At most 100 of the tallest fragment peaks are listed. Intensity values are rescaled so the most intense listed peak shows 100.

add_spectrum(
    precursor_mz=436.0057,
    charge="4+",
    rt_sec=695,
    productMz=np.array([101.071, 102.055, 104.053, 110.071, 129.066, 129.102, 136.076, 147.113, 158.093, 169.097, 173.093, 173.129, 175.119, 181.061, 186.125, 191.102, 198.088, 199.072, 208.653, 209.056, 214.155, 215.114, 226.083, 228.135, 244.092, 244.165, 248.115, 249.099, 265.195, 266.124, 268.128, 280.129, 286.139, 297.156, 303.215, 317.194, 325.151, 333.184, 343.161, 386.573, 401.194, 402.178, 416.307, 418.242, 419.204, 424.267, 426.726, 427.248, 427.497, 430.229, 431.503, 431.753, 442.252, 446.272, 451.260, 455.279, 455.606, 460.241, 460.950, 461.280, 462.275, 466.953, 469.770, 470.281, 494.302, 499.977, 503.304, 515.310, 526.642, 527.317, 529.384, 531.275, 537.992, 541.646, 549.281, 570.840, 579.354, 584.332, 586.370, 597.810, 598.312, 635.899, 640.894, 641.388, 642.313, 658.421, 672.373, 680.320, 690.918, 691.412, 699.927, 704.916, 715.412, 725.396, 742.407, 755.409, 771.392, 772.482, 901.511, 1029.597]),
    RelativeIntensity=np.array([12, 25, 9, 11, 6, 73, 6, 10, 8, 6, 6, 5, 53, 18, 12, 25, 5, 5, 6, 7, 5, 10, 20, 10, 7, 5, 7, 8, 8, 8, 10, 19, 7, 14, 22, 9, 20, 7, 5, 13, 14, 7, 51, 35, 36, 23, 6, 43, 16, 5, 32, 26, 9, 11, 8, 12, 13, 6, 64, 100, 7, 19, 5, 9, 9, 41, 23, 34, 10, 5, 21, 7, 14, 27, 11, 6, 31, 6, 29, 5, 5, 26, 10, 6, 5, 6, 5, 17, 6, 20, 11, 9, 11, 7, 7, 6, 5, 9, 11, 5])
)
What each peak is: 175.119: y1+, 303.215: y2+, 208.653: y3++, 529.384: y4+, 265.195: y4++, 658.421: y5+, 901.511: y7+, 451.260: y7++, 1029.597: y8+, 515.310: y8++, 579.354: y9++, 386.573: y9+++, 635.899: y10++, 424.267: y10+++, 699.927: y11++, 466.953: y11+++, 499.977: y12+++, 537.992: y13+++, 244.092: b2+, 343.161: b3+, 158.093: y1-NH3+, 442.252: y7-H2O++, 570.840: y9-NH3++, 690.918: y11-H2O++, 691.412: y11-NH3++, 226.083: b2-H2O+, 325.151: b3-H2O+, 597.810: b10-H2O++, 102.055: a1+, 431.503: precursor-H2O++++, 431.753: precursor-NH3++++, 101.071: immonium Q, 598.312: b10-H2O++ isotope
Sequences that fit:
* ENVQIKKENEILKR | 0.99
Monoisotopic mass: 1739.9894 Da
Share of listed intensity explained: 36%
Backbone bonds with an ion: 12 of 13
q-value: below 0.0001
Order not fixed by the main ion series: E8-N9

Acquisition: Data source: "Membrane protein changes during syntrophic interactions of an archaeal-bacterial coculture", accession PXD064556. Species in the dataset: Nitratidesulfovibrio vulgaris str. Hildenborough and Methanococcus maripaludis S2. Recorded for this sample: treatment: monoculture; material: whole cells; medium: CCMA medium, anaerobic, 37 °C; time: stationary phase. The protease here was trypsin. Spectra from Orbitrap Exploris 480, fragmentation method HCD.